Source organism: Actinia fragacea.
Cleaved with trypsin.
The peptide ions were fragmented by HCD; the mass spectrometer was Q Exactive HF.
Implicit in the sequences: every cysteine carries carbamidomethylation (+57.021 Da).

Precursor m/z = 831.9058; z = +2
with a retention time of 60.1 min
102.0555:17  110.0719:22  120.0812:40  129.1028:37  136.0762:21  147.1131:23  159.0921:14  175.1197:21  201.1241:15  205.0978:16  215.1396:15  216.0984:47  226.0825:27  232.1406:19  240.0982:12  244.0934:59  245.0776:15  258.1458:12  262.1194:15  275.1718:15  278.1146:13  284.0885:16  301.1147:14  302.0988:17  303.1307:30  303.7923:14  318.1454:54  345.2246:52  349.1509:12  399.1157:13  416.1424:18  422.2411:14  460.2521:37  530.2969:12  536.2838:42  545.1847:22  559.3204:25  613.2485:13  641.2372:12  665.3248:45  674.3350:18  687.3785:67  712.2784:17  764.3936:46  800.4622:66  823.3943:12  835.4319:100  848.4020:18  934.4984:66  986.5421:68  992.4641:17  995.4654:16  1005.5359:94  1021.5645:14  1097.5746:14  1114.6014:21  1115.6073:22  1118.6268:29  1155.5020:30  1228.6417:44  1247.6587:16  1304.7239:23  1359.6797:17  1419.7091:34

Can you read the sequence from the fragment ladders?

The 2+ precursor at m/z 831.9058 corresponds to a neutral mass of 1661.797 Da.

y ladder (C-terminus first), start = water + proton (19.018):
y1 147.1131: +128.0953 = K
y2 275.1718: +128.0587 = Q
y3 422.2411: +147.0693 = F
y4 536.2838: +114.0427 = N
y5 665.3248: +129.0410 = E
y6 764.3936: +99.0688 = V
y7 835.4319: +71.0383 = A
y8 934.4984: +99.0665 = V
y9 1005.5359: +71.0375 = A
y10 1118.6268: +113.0909 = L/I
y11 1247.6587: +129.0319 = E
y13 1419.7091: +172.0504 = perhaps D + G (order unknown)
Last y -> MH+ (whole peptide): 243.10 = perhaps D + Q, or E + N, or G + W (order unknown)

b series | from N-terminus | start H+ (1.007):
b2 244.0934: +243.0861 = perhaps D + Q, or E + N, or G + W (order unknown)
b3 301.1147: +57.0213 = G
b4 416.1424: +115.0277 = D
b5 545.1847: +129.0423 = E

Combined: <243.0861>GDELAVAVENFQK. These steps give only the mass of each gap. L = Leu or Ile.

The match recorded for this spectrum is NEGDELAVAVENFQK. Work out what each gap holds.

- NE: calculated 243.086, observed 243.0861
Calculated mass 1661.790 Da; observed 1661.797 Da.

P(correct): 99%
What each peak is: 147.1131: y1 | 275.1718: y2 | 422.2411: y3 | 536.2838: y4 | 665.3248: y5 | 764.3936: y6 | 835.4319: y7 | 934.4984: y8 | 1005.5359: y9 | 1118.6268: y10 | 1247.6587: y11 | 1419.7091: y13 | 244.0934: b2 | 301.1147: b3 | 416.1424: b4 | 545.1847: b5 | 129.1028: y1-18 | 258.1458: y2-17 | 226.0825: b2-18 | 284.0885: b3-17 | 399.1157: b4-17 | 641.2372: b6-17 | 712.2784: b7-17 | 216.0984: a2 | 823.3943: precursor-17(2+) | 245.0776: internal-DE | 262.1194: internal-NF | 302.0988: internal-EGD | 102.0555: immonium E | 120.0812: immonium F